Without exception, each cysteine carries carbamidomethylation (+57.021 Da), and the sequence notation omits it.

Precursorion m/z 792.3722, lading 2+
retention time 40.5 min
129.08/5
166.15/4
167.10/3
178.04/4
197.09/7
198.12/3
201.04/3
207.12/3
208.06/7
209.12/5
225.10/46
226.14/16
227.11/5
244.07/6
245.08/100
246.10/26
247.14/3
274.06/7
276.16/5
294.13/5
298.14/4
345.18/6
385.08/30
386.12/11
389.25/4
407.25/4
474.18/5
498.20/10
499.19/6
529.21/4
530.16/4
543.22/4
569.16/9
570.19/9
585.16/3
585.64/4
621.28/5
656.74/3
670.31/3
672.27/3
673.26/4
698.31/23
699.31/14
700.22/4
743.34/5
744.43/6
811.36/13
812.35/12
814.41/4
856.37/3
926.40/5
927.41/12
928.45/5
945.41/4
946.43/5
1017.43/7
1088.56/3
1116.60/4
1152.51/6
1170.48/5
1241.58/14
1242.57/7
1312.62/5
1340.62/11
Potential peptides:
1. SHCIAEIDKDAVPE	99%
PTMs: only the fixed ones | Monoisotopic mass: 1582.7297 Da | Measured neutral mass: 1582.730 Da | Cleavage: one end was not made by the enzyme
Matched peaks: 245.08 [y2]; 225.10 [b2]; 385.08 [b3]; 498.20 [b4]; 569.16 [b5]; 698.31 [b6]; 811.36 [b7]; 926.40 [b8]; 207.12 [b2-H2O]; 208.06 [b2-NH3]; 1152.51 [b10-NH3]; 197.09 [a2]; 670.31 [a6]

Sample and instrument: Protease for the digest: trypsin. Fragmentation = HCD. Expect fragment mass errors of up to 0.5 m/z.